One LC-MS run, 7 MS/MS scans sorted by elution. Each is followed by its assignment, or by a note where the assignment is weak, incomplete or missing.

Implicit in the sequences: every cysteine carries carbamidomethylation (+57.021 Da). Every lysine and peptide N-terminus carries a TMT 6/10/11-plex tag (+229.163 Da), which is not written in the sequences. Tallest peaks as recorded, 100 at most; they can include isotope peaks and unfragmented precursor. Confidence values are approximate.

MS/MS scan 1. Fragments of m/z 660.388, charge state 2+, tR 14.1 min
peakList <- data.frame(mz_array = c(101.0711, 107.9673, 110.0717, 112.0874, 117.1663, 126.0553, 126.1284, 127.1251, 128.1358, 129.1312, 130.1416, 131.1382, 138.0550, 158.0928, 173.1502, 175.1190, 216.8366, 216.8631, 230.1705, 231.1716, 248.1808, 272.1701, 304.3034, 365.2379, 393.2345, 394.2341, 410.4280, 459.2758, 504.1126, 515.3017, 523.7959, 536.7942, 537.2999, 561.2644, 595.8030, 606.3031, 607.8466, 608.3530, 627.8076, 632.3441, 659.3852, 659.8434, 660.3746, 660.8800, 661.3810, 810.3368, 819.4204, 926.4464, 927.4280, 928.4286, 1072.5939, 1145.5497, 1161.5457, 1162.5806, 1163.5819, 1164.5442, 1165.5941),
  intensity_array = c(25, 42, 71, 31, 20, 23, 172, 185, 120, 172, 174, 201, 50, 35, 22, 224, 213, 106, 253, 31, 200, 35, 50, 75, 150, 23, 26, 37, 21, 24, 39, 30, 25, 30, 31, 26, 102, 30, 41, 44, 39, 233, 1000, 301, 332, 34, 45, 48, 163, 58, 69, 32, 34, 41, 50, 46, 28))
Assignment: no peptide assigned

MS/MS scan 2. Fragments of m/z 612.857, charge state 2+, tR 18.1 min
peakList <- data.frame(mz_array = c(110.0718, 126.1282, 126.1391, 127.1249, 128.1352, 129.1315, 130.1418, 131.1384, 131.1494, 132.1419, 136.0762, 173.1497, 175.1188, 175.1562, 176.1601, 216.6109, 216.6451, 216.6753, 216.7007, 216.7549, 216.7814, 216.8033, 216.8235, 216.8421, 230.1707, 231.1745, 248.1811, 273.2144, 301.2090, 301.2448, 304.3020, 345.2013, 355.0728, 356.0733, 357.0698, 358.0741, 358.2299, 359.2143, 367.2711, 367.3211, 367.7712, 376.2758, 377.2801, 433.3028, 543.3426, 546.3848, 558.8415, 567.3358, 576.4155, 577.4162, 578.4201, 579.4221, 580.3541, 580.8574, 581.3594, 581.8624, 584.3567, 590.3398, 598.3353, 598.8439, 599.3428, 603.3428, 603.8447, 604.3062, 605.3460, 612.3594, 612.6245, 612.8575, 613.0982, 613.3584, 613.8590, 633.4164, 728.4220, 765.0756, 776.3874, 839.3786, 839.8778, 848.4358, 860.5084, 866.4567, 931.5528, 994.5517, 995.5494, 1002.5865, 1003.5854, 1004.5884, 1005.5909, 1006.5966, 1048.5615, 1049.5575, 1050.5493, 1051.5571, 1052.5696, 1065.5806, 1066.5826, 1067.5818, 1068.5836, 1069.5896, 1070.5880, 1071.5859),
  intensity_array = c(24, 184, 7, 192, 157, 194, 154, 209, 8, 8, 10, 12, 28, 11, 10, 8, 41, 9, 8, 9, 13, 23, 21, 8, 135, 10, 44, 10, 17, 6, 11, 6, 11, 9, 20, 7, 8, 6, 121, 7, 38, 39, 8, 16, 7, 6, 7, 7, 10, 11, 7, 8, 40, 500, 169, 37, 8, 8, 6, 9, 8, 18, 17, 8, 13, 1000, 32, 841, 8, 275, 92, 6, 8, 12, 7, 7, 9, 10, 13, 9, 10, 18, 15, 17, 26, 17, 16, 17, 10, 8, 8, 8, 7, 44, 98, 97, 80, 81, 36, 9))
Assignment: AGM[Oxidation]SSLKG - fairly confident, 85%
Matched intensity: 57% | Bond coverage: 5 of 7 | Residues whose order the peaks leave open: M3-S4, K7-G8
Marked peaks: 612.8575 prec^2 | 580.8574 prec-64^2 | 613.3584 prec^2 isotope | 131.1384 reporter ion | 129.1315 reporter ion | 127.1249 reporter ion | 126.1282 reporter ion | 581.3594 prec-64^2 isotope | 128.1352 reporter ion | 130.1418 reporter ion | 230.1707 whole tag | 613.8590 prec^2 2nd isotope | 581.8624 prec-64^2 2nd isotope | 301.2090 b1 | 433.3028 y2 | 860.5084 y7-64 | 273.2144 a1 | 231.1745 whole tag isotope | 358.2299 b2 | 131.1494 reporter ion | 132.1419 reporter ion isotope | 728.4220 b6-64 | 546.3848 y3 | 633.4164 y4

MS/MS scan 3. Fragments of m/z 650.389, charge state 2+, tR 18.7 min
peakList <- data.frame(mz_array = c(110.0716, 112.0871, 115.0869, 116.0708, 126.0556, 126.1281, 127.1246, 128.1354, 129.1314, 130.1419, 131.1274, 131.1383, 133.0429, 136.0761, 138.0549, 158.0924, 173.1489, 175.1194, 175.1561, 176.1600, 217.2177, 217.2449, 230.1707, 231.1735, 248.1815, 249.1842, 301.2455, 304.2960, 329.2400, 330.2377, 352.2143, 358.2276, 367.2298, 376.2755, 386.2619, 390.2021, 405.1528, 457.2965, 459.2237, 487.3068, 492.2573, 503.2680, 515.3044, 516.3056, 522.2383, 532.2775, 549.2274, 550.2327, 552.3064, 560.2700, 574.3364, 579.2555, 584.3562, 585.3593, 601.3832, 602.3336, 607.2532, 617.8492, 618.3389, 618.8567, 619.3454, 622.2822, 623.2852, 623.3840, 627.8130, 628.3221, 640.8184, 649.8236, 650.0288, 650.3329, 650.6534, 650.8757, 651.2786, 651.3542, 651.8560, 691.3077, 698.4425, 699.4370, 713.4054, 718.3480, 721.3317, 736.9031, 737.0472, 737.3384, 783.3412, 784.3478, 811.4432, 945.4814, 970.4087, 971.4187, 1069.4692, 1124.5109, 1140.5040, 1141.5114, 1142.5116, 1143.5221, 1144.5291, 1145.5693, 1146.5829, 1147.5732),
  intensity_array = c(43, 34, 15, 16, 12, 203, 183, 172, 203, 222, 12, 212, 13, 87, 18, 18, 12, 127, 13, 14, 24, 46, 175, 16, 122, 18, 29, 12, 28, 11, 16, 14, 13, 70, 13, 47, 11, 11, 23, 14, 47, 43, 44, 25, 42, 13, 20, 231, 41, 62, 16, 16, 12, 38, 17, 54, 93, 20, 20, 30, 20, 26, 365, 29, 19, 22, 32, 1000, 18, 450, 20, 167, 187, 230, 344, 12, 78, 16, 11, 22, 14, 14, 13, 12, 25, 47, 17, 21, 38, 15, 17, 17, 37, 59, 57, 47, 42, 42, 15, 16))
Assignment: SGEVPPQK - leaning, 65%
Marked peaks: 130.1419 reporter ion | 131.1383 reporter ion | 126.1281 reporter ion | 129.1314 reporter ion | 127.1246 reporter ion | 230.1707 whole tag | 128.1354 reporter ion | 698.4425 y4 | 376.2755 y1 | 602.3336 b4 | 503.2680 b3 | 601.3832 y3 | 231.1735 whole tag isotope | 574.3364 a4 | 487.3068 y2-17 | 584.3562 y3-17

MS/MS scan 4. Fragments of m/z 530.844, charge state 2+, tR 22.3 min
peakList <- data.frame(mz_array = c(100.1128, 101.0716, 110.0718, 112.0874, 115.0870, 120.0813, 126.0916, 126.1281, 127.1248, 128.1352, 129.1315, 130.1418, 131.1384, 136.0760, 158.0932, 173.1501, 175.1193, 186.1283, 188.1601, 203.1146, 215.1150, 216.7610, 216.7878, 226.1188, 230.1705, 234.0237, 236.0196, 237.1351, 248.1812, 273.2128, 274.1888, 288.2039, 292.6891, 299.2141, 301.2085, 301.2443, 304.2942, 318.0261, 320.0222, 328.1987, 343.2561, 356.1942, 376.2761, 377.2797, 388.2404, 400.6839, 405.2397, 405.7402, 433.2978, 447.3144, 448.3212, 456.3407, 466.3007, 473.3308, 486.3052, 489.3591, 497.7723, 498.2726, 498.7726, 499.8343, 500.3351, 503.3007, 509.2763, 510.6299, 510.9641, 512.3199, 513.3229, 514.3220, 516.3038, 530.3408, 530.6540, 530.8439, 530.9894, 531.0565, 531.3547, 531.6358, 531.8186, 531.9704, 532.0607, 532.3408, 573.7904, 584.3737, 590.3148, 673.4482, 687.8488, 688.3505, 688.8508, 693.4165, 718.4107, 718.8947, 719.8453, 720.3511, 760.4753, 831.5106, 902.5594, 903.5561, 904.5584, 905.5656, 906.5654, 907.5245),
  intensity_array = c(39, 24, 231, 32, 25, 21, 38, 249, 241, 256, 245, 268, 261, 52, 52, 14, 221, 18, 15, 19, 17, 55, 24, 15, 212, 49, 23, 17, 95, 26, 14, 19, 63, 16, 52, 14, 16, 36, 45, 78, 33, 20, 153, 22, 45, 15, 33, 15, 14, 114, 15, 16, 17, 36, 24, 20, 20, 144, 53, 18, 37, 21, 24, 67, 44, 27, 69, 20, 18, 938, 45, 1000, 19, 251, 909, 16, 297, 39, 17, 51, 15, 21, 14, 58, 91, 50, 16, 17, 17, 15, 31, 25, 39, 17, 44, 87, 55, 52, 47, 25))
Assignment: unassigned

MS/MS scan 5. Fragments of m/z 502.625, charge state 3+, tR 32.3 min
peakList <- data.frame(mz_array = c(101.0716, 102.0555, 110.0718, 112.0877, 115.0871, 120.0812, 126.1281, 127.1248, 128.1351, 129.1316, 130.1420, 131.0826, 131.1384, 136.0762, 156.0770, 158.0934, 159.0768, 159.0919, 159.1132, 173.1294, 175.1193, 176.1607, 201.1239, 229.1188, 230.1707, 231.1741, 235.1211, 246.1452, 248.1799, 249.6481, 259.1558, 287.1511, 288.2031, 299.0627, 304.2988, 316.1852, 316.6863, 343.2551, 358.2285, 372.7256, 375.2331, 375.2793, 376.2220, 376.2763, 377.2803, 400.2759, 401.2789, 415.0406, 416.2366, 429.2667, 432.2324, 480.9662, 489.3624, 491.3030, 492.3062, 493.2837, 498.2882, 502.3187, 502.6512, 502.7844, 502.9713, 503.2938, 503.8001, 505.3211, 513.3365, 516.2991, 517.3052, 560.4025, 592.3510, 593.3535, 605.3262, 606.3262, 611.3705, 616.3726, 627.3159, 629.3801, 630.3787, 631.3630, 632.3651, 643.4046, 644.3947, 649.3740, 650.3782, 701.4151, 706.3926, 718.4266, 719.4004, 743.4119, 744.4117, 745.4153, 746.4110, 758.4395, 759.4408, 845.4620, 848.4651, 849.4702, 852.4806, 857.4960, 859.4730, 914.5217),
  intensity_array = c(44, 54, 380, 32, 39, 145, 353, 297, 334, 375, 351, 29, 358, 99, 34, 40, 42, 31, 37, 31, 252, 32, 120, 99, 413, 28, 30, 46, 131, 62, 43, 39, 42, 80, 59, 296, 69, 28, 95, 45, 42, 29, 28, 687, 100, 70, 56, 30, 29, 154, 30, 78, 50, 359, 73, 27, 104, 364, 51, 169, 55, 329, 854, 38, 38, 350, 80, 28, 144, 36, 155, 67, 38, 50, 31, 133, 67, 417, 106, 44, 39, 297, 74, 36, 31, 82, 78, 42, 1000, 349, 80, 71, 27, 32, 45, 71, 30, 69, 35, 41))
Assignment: QISEGLGSEK - leaning, 70%
Marked peaks: 744.4117 b5 | 376.2763 y1 | 631.3630 y4-18 | 230.1707 whole tag | 129.1316 reporter ion | 131.1384 reporter ion | 126.1281 reporter ion | 130.1420 reporter ion | 745.4153 b5 isotope | 128.1351 reporter ion | 127.1248 reporter ion | 649.3740 y4 | 316.1852 y4-18^2 | 592.3510 y3 | 632.3651 y4-18 isotope | 377.2803 y1 isotope | 358.2285 b1 | 650.3782 y4 isotope | 857.4960 b6 | 316.6863 y4-18^2 isotope | 102.0555 imm(E) | 372.7256 y5-18^2 | 101.0716 imm(Q) | 914.5217 b7 | 505.3211 y2 | 593.3535 y3 isotope | 231.1741 whole tag isotope

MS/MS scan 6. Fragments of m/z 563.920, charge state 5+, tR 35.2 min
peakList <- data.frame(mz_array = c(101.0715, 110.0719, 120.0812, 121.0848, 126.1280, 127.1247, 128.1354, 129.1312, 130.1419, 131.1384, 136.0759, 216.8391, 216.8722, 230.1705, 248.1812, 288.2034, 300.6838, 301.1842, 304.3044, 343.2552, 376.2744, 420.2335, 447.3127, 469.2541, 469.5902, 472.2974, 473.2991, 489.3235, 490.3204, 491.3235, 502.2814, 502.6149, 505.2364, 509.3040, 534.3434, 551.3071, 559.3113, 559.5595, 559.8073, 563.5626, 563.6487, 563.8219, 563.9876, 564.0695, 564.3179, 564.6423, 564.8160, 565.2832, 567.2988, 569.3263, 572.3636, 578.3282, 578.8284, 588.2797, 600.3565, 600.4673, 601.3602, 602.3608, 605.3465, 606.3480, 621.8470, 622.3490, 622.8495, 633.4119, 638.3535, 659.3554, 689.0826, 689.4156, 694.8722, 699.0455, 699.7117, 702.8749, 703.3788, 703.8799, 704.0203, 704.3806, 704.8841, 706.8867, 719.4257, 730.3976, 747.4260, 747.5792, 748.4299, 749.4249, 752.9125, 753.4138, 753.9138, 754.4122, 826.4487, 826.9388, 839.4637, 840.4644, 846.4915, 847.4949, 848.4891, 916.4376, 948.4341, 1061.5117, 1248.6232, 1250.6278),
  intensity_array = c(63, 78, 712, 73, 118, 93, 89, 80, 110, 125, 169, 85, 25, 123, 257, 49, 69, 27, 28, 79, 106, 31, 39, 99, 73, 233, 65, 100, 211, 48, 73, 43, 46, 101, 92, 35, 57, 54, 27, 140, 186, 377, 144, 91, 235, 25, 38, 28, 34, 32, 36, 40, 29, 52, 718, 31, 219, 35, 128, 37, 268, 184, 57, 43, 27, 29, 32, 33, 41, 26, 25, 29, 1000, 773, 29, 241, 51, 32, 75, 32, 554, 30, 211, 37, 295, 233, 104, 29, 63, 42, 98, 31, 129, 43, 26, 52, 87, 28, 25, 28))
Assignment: none found

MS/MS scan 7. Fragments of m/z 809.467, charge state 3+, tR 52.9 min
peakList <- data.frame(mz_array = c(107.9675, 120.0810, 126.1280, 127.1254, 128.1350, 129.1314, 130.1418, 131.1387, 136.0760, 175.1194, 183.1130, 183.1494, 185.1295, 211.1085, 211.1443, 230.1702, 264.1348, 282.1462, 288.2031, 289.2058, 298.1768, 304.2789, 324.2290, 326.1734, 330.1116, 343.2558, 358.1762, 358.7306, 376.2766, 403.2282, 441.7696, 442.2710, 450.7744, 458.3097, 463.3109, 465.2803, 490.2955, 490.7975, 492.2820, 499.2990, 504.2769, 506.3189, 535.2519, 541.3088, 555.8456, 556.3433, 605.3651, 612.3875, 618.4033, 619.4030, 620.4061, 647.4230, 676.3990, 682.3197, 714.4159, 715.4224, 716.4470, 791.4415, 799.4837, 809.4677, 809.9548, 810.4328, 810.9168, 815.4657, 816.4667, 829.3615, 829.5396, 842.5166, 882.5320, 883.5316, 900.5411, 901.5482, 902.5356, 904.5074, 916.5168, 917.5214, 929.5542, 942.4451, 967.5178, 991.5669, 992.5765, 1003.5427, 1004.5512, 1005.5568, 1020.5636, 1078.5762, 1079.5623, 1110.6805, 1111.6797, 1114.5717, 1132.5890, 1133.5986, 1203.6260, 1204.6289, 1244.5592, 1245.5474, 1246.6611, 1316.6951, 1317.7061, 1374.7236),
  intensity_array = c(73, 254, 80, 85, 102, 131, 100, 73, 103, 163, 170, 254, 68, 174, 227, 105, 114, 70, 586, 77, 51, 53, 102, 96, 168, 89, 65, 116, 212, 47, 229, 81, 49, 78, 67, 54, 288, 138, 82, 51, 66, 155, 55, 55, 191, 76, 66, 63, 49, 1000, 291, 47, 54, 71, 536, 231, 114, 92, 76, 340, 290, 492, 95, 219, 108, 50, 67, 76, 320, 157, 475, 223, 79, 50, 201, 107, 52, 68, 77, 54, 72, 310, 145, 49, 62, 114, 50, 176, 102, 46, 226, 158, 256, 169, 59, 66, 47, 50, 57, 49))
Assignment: no reliable match

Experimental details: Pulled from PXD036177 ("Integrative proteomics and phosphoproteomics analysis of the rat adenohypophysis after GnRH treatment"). Sample species: Rattus norvegicus. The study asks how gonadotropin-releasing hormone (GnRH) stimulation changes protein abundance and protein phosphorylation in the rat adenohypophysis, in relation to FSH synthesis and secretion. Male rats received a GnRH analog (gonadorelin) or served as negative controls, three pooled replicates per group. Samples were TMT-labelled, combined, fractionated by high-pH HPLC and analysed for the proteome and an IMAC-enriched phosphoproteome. Sample details: material: adenohypophysis; multiplexed conditions: negative control and GnRH (gonadorelin) treated. enzyme=trypsin. MS/MS on Q Exactive HF, fragmentation by HCD.